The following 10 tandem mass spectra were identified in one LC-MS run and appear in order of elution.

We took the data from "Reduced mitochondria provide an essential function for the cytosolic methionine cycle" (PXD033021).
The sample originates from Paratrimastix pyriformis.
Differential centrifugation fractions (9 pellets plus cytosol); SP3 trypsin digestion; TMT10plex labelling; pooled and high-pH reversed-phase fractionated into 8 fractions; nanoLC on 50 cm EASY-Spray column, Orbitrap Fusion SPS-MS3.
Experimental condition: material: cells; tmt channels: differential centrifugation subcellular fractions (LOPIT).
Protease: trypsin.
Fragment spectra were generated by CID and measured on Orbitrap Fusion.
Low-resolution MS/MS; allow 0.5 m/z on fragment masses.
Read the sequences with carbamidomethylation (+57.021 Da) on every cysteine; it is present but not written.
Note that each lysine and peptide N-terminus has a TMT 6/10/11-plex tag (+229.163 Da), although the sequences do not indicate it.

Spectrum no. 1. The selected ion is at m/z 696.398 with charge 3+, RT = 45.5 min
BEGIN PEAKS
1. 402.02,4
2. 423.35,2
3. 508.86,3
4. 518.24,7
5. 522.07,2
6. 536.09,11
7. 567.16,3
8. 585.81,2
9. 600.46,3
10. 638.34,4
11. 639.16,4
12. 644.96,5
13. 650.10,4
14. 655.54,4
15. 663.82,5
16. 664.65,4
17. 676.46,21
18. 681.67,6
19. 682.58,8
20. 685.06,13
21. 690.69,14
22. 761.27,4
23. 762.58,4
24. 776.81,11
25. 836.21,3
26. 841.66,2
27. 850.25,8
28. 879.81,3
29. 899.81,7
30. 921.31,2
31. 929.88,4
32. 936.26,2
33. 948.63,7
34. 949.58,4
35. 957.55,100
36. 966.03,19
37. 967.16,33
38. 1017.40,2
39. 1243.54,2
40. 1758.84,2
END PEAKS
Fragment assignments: 536.09 = y(4); 761.27 = y(6); 1017.40 = y(8); 1243.54 = y(10); 663.82 = b(7)^2; 776.81 = b(9)^2; 850.25 = b(10)^2; 899.81 = b(11)^2; 690.69 = precursor-18^3
Match: TKRPEQQPQFVDR, near certain
Protein match: E3 ubiquitin-protein ligase HERC2 (PAPYR_6903, A0ABQ8UH86)

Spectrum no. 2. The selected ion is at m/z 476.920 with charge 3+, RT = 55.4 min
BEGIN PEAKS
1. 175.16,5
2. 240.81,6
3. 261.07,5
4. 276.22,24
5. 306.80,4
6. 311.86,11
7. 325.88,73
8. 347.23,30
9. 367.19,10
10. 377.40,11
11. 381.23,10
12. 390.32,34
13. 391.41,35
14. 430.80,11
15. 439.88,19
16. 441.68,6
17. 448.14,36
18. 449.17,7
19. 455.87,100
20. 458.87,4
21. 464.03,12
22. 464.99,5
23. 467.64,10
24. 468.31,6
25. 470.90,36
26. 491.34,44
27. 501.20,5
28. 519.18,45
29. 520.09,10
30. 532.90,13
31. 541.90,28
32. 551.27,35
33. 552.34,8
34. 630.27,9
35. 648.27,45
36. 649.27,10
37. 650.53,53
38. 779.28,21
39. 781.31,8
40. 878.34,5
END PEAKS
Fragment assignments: 175.16 = y(1); 347.23 = y(3); 448.14 = y(4); 519.18 = y(5); 648.27 = y(6); 779.28 = y(7); 390.32 = y(7)^2; 878.34 = y(8); 439.88 = y(8)^2; 367.19 = b(1); 240.81 = b(2)^2; 551.27 = b(3); 276.22 = b(3)^2; 650.53 = b(4); 325.88 = b(4)^2; 781.31 = b(5); 391.41 = b(5)^2; 455.87 = b(6)^2; 491.34 = b(7)^2; 541.90 = b(8)^2; 501.20 = y(5)-18; 630.27 = y(6)-18; 381.23 = y(7)-18^2; 430.80 = y(8)-18^2; 532.90 = b(8)-18^2; 470.90 = precursor-18^3; 449.17 = y(4)+i; 520.09 = y(5)+i; 552.34 = b(3)+i; 649.27 = y(6)+i
Match: HLAVMEATGDR, near certain
Protein match: CATSPERD/E C-terminal domain-containing protein (PAPYR_2962, A0ABQ8UTP0)

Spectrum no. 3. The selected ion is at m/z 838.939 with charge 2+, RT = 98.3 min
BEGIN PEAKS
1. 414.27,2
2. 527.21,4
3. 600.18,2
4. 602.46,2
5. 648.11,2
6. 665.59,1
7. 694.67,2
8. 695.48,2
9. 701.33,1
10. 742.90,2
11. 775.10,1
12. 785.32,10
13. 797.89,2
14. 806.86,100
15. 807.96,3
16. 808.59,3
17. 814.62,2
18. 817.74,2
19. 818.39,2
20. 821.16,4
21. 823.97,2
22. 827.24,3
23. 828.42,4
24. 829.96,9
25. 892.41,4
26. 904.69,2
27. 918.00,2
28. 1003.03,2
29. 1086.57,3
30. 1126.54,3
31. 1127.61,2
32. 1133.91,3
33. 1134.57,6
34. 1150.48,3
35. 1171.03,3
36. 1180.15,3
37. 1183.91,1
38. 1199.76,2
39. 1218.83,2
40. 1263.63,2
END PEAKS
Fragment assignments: 414.27 = y(4); 527.21 = y(5); 785.32 = y(7); 892.41 = b(6); 1150.48 = b(8); 1263.63 = b(9); 829.96 = precursor-18^2
Match: SLM(ox)SLDEELPAAR, very likely
Protein match: Vacuolar protein sorting protein vps66 (PAPYR_4322, A0ABQ8UMA7)

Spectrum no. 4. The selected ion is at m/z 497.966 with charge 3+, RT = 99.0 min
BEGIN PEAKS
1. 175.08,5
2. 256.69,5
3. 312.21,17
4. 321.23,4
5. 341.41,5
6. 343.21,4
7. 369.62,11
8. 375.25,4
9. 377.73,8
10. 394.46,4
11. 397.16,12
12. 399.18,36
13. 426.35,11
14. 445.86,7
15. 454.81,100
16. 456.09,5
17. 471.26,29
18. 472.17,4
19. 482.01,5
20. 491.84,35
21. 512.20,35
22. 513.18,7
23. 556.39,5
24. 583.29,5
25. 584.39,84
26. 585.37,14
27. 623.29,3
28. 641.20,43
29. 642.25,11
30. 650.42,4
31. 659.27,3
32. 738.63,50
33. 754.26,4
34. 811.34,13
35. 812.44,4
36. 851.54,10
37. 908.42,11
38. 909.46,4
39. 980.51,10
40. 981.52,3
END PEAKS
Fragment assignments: 175.08 = y(1); 312.21 = y(2); 399.18 = y(3); 512.20 = y(4); 256.69 = y(4)^2; 641.20 = y(5); 321.23 = y(5)^2; 754.26 = y(6); 377.73 = y(6)^2; 811.34 = y(7); 908.42 = y(8); 454.81 = y(8)^2; 343.21 = b(1); 471.26 = b(2); 584.39 = b(3); 738.63 = b(5); 369.62 = b(5)^2; 851.54 = b(6); 426.35 = b(6)^2; 980.51 = b(7); 659.27 = b(10)^2; 623.29 = y(5)-18; 397.16 = y(7)-18^2; 445.86 = y(8)-18^2; 650.42 = b(10)-18^2; 556.39 = a(3); 491.84 = precursor-18^3; 472.17 = b(2)+i; 513.18 = y(4)+i; 585.37 = b(3)+i; 642.25 = y(5)+i; 812.44 = y(7)+i; 909.46 = y(8)+i; 981.52 = b(7)+i
Match: IQLPGLELSHR, near certain
Protein match: 2-hydroxy-3-oxopropionate reductase (PAPYR_5753, A0ABQ8UJZ9)

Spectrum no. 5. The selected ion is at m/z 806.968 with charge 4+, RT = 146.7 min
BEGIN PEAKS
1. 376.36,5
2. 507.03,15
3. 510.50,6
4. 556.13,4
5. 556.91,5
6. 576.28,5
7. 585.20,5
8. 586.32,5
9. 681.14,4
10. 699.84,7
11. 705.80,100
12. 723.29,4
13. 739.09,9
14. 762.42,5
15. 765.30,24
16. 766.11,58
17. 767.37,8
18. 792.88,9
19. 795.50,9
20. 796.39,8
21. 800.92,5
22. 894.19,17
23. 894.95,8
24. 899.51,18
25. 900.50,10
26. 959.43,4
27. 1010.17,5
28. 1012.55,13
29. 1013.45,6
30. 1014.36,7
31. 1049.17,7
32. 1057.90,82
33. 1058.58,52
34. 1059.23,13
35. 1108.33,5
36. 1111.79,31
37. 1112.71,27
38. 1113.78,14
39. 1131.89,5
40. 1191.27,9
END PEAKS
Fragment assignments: 765.30 = y(15)^2; 800.92 = y(16)^2; 894.19 = y(17)^2; 1057.90 = y(20)^2; 705.80 = y(20)^3; 899.51 = b(7); 1012.55 = b(8); 507.03 = b(8)^2; 1111.79 = b(9); 900.50 = b(7)+i; 1013.45 = b(8)+i; 1112.71 = b(9)+i
Match: LLGSLADLVPTEWAPAGAAPSALRPLRPR, very likely
Protein match: E3 ubiquitin-protein ligase listerin (PAPYR_2249, A0ABQ8UU07)

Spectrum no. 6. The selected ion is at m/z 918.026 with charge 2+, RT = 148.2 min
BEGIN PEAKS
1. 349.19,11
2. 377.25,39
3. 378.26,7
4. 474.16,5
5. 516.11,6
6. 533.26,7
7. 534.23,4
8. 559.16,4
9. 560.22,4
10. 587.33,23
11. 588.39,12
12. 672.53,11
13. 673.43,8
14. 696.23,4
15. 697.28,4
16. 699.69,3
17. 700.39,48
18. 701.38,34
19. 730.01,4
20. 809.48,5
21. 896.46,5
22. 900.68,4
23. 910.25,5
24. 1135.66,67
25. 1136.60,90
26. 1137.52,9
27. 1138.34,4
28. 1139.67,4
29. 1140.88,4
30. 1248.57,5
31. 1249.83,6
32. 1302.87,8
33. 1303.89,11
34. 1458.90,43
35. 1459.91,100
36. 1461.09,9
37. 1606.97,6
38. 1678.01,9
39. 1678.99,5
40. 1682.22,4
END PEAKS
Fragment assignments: 533.26 = y(4); 696.23 = y(5); 809.48 = y(6); 1135.66 = y(9); 1248.57 = y(10); 1458.90 = y(12); 730.01 = y(12)^2; 377.25 = b(1); 474.16 = b(2); 587.33 = b(3); 700.39 = b(4); 1139.67 = b(8); 1302.87 = b(9); 516.11 = y(4)-17; 349.19 = a(1); 672.53 = a(4) or y(11)-18^2; 378.26 = b(1)+i
Match: FPLIPQTLYPNFR, near certain
Protein match: Synapsin IIb (PAPYR_168, A0ABQ8UXV6)

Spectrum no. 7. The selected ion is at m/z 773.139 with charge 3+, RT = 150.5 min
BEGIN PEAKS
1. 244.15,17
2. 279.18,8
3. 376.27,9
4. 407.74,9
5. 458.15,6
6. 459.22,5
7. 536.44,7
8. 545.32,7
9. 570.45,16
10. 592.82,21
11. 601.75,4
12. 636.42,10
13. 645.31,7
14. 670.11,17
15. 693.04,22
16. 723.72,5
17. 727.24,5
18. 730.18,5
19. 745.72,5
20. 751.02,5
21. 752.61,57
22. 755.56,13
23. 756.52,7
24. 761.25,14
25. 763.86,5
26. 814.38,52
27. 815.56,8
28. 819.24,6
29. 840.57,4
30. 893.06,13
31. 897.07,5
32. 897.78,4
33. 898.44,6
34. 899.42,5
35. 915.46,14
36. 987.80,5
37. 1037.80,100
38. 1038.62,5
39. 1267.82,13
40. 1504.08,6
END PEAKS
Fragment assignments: 376.27 = y(1); 570.45 = y(3); 814.38 = y(5); 407.74 = y(5)^2; 915.46 = y(6); 545.32 = b(9)^2; 601.75 = b(10)^2; 645.31 = b(11)^2; 1504.08 = b(13); 752.61 = b(13)^2; 536.44 = b(9)-18^2; 592.82 = b(10)-18^2; 636.42 = b(11)-18^2; 693.04 = b(12)-18^2; 815.56 = y(5)+i
Match: VPPAPLLATLSLTPM(ox)PPK, very likely
Protein match: Signal recognition particle subunit SRP68 (PAPYR_11330, A0ABQ8U6U6)

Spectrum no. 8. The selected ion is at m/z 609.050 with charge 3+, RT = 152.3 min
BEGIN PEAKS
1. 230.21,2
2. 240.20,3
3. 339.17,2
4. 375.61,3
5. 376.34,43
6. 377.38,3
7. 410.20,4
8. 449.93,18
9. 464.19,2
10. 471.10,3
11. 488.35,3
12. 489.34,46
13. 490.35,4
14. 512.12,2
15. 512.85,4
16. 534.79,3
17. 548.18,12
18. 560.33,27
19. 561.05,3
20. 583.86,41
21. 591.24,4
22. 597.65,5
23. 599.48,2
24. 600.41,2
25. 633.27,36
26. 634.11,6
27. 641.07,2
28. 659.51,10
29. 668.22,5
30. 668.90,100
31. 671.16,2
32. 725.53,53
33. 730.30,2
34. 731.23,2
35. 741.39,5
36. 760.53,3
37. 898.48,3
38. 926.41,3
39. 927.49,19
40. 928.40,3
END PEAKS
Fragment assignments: 376.34 = y(1); 489.34 = y(2); 560.33 = y(3); 659.51 = y(4); 898.48 = y(7); 449.93 = y(7)^2; 599.48 = y(9)^2; 741.39 = b(5); 927.49 = b(6); 512.85 = b(7)^2; 548.18 = b(8)^2; 583.86 = b(9)^2; 633.27 = b(10)^2; 668.90 = b(11)^2; 725.53 = b(12)^2; 377.38 = y(1)+i; 490.35 = y(2)+i; 928.40 = b(6)+i
Match: VLADIWPAAVAIK, near certain
Protein match: Uncharacterized protein (PAPYR_7665, A0ABQ8UCE4)

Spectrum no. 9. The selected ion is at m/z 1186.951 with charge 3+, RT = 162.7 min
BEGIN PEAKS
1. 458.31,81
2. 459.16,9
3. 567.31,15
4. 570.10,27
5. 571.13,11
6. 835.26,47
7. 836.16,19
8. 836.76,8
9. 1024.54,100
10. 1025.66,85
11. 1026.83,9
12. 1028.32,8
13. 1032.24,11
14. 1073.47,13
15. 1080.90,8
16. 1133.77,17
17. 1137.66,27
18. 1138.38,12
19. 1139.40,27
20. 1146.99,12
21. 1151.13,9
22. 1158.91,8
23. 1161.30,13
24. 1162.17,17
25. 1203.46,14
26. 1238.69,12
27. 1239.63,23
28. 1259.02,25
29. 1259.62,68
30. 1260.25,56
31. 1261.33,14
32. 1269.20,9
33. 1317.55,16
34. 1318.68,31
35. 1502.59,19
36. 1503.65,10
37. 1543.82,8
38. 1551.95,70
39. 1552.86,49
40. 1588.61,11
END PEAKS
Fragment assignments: 458.31 = y(3); 1024.54 = y(9); 1137.66 = y(10); 1238.69 = y(11); 1073.47 = y(19)^2; 570.10 = b(3); 835.26 = b(6); 1317.55 = b(12); 1588.61 = b(15); 1161.30 = b(21)^2; 1543.82 = y(30)-18^2; 459.16 = y(3)+i; 571.13 = b(3)+i; 836.16 = b(6)+i
Match: QPDPPAPGAEGAPSSLLDYEVTLPEGALVPWR, very likely
Protein match: Dynein heavy chain, cytoplasmic (PAPYR_1884, A0ABQ8UVI2)

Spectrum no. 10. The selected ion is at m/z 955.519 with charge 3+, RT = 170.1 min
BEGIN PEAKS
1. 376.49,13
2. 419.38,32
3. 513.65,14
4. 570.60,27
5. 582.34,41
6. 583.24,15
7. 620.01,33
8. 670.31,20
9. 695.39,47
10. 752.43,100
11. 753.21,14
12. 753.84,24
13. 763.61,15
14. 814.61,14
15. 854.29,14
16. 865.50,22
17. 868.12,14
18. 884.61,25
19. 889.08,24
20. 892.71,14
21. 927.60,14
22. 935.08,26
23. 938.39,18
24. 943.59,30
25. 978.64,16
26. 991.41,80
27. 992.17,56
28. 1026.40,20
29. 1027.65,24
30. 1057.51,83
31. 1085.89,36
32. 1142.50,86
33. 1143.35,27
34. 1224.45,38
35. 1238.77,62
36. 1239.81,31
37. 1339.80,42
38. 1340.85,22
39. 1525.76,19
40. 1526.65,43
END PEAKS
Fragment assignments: 419.38 = y(3); 582.34 = y(4); 695.39 = y(5); 752.43 = y(6); 865.50 = y(7); 978.64 = y(8); 1525.76 = y(13); 763.61 = y(13)^2; 927.60 = b(8); 1026.40 = b(9); 1238.77 = b(11); 620.01 = b(11)^2; 1339.80 = b(12); 670.31 = b(12)^2; 1057.51 = b(19)^2; 1085.89 = b(20)^2; 1142.50 = b(21)^2; 884.61 = b(16)-18^2; 935.08 = b(17)-18^2; 583.24 = y(4)+i; 1239.81 = b(11)+i; 1340.85 = b(12)+i
Match: AQGGPDGDVLVTPYSVTLLGIYPFR, very likely
Protein match: Ankyrin repeat protein (PAPYR_3540, A0ABQ8ULU4)